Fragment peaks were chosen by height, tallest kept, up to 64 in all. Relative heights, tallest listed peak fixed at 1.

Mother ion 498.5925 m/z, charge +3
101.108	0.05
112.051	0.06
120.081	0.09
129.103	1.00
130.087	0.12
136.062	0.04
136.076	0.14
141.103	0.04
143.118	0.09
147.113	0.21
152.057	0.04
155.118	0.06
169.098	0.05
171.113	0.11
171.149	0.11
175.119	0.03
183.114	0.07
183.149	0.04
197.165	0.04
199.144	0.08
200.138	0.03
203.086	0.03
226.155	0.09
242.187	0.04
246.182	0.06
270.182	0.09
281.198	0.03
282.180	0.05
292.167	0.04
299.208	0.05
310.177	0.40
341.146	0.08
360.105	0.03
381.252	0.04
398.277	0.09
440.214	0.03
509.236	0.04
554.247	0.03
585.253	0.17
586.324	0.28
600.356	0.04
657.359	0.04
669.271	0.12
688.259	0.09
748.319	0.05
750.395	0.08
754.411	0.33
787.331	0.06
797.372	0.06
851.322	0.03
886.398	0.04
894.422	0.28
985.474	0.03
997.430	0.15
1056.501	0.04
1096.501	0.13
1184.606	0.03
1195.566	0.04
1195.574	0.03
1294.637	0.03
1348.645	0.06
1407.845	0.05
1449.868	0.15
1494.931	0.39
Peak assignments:
147.113  y1
310.177  y2
554.247  y4
669.271  y5
797.372  y6
894.422  y7
997.430  y8
1096.501  y9
1195.566  y10
1294.637  y11
200.138  b2
299.208  b3
398.277  b4
600.356  b6
1184.606  b11
129.103  y1-H2O
130.087  y1-NH3
1348.645  y12-NH3
183.114  b2-NH3
281.198  b3-H2O
282.180  b3-NH3
141.103  b3-H2O^2+
381.252  b4-NH3
292.167  b6-NH3^2+
101.108  a1
270.182  int. AVV
360.105  int. DED
585.253  int. PKDED
748.319  int. PKDEDY
136.076  imm(Y)
Ranking:
1. KAVVVCPKDEDYK (0.99)
Mods: none
Explained intensity: 57%
Cleavages seen: 10 of 12
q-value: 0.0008
Protein match: Heterogeneous nuclear ribonucleoprotein U (HNRNPU, Q00839)
Protein's organism: Homo sapiens
Measured neutral mass: 1492.756 Da
Order not fixed by the main ion series: K1-A2, E10-D11

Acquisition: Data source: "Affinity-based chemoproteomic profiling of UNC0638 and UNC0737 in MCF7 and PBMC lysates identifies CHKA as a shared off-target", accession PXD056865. The specimen is from Homo sapiens. Recorded for this sample: strain: MCF7; material: whole cell lysate; extract: affinity pull-down on immobilised UNC0965 (biotinylated UNC0638). The peptides result from digestion with trypsin. Run on Q Exactive. These are deconvoluted peaks, so an ion of higher charge, the precursor included, can appear at its 1+ m/z.